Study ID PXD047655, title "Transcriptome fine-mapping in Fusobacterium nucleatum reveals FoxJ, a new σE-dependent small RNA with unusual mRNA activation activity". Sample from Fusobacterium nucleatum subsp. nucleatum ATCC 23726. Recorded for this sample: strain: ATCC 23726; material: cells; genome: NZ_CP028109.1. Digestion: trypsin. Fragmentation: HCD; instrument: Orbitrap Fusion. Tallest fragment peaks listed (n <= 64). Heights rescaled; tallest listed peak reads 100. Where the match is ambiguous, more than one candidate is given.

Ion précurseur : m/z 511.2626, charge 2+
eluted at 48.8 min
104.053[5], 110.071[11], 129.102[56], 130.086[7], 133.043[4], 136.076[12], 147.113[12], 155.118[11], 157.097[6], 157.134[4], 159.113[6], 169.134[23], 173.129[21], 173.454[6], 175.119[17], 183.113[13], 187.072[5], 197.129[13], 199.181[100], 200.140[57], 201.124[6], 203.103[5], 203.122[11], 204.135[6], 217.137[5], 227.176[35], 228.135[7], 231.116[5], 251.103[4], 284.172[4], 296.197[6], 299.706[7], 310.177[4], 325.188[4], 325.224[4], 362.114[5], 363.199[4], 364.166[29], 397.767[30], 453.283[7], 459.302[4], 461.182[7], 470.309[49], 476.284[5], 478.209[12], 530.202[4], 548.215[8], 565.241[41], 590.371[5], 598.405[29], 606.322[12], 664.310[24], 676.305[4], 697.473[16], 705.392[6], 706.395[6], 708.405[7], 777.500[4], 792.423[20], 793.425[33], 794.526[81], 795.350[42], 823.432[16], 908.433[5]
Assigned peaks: 147.113 = y1 | 204.135 = y2 | 364.166 = y3 | 478.209 = y4 | 565.241 = y5 | 664.310 = y6 | 795.350 = y7 | 908.433 = y8 | 227.176 = b2 | 129.102 = y1-H2O | 130.086 = y1-NH3 | 461.182 = y4-NH3 | 548.215 = y5-NH3 | 199.181 = a2 | 362.114 = internal SNC[Carbamidomethyl] | 104.053 = M immonium | 133.043 = C(cam) immonium
Potential peptides:
1. IIMVSNC[Carbamidomethyl]GK: secure, 99%
Calculated monoisotopic mass: 1020.5096 Da
Explained intensity: 39%
Cleavages seen: 8 of 8
Protein's organism: Fusobacterium nucleatum
Observed mass: 1020.511 Da
Order not fixed by the main ion series: none